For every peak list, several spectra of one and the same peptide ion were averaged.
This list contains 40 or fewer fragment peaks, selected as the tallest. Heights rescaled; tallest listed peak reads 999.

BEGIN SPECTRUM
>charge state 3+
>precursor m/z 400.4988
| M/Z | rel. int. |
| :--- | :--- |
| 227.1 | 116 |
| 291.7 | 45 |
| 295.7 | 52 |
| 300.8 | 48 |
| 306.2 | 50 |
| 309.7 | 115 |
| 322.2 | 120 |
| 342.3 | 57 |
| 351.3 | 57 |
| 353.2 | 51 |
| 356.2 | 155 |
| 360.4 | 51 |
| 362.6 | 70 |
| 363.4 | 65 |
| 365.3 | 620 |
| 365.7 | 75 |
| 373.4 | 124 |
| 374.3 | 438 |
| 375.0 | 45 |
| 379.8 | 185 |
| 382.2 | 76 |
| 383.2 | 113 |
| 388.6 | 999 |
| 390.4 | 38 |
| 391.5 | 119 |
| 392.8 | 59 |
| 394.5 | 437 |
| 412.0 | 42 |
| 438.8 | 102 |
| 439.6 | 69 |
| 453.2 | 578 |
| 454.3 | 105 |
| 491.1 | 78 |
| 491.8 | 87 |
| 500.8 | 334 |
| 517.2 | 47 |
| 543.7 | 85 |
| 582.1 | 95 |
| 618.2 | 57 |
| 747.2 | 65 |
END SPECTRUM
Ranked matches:
  YHSETEMM(+15.99)R - 0.75
  YHSETEM(+15.99)MR - 0.20
The doubt is over which residue is modified.
From protein: Glycine dehydrogenase (decarboxylating) (gcvP, P33195)
Marked peaks for the leading candidate: 322.2 -> y2+, 453.2 -> y3+, 227.1 -> y3++, 582.1 -> y4+, 291.7 -> y4++, 342.3 -> y5++, 517.2 -> b4+, 618.2 -> b5+, 309.7 -> b5++, 747.2 -> b6+, 374.3 -> b6++, 365.3 -> b6-H2O++, 394.5 -> p-H2O+++, 454.3 -> y3+ isotope

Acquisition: The sample material stems from Escherichia coli. Fragmentation by CID. Fragment m/z values are accurate only to about 0.5.